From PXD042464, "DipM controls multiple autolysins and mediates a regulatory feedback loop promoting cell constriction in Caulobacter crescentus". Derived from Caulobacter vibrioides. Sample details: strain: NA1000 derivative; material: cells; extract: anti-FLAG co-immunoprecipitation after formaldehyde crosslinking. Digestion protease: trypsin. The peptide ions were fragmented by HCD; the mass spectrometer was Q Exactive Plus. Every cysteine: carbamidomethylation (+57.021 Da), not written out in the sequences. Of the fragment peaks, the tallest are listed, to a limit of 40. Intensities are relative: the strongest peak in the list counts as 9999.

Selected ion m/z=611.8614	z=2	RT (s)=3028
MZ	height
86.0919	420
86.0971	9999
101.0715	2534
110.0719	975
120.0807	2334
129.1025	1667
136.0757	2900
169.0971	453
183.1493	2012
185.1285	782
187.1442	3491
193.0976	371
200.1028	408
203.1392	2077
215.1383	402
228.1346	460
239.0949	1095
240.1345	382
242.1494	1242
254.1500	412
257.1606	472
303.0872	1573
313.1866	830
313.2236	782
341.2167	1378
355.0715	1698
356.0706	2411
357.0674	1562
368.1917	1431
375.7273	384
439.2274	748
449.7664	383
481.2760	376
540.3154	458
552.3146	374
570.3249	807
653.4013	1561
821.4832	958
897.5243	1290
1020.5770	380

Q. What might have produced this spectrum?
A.
1. IAGVLQAPAAQLA	near certain

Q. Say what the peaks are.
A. 86.0971: Imm-L/I, 101.0715: Imm-Q, 203.1392: y2, 653.4013: b7, 368.1917: int. QAPA, 341.2167: b4, 242.1494: b3, 821.4832: b9, 313.1866: y3-H2O, 570.3249: y6, 313.2236: a4, 185.1285: b2, 228.1346: int. AGV, 240.1345: int. APA, 1020.5770: b11, 481.2760: int. PAAQL

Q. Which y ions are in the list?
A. y2 and y6.

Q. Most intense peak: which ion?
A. The annotation at m/z 86.0971 is Imm-L/I, which stands for the immonium ion of leucine or isoleucine.

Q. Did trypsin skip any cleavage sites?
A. No missed sites.